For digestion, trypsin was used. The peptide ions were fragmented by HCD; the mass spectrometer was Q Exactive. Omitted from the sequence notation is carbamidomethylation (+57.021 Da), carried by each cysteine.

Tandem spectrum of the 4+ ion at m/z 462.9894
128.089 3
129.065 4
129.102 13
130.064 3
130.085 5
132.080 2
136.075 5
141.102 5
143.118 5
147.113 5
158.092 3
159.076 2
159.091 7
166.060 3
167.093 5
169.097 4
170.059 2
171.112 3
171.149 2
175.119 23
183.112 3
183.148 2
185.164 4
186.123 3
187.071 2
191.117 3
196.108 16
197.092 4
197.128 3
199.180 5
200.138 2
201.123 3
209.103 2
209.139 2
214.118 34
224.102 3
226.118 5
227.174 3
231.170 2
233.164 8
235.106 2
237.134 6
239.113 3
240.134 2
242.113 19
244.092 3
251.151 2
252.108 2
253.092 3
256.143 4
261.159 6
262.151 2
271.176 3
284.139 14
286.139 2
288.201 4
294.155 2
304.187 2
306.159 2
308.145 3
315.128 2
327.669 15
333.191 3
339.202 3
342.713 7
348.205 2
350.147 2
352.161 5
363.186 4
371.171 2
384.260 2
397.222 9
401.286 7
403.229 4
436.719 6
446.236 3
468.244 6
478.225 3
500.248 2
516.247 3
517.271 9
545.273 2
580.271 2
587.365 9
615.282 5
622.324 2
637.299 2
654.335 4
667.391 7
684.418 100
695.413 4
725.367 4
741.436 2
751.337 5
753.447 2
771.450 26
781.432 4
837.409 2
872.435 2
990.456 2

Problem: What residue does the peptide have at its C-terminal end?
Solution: Arginine (R)

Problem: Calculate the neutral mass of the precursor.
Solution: It is 1847.928 Da, since (m/z − 1.00728) × 4 gives that value.

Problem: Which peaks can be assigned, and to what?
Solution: 175.119 y1, 403.229 y3, 517.271 y4, 654.335 y5, 327.669 y5++, 725.367 y6, 363.186 y6++, 872.435 y7, 436.719 y7++, 237.134 b2, 352.161 b3, 580.271 b5, 637.299 b6, 751.337 b7, 158.092 y1-NH3, 500.248 y4-NH3, 209.139 a2

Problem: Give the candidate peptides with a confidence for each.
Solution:
* VHDLDGNLIFAHNLDR, very strong

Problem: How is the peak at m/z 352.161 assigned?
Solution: The ion b3 accounts for m/z 352.161: the first 3 residues (VHD), charge 1+.

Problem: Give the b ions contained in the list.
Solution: b2, b3, b5, b6 and b7.

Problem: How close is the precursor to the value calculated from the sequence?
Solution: The m/z calculates to 462.9892, so the error is +0.4 ppm.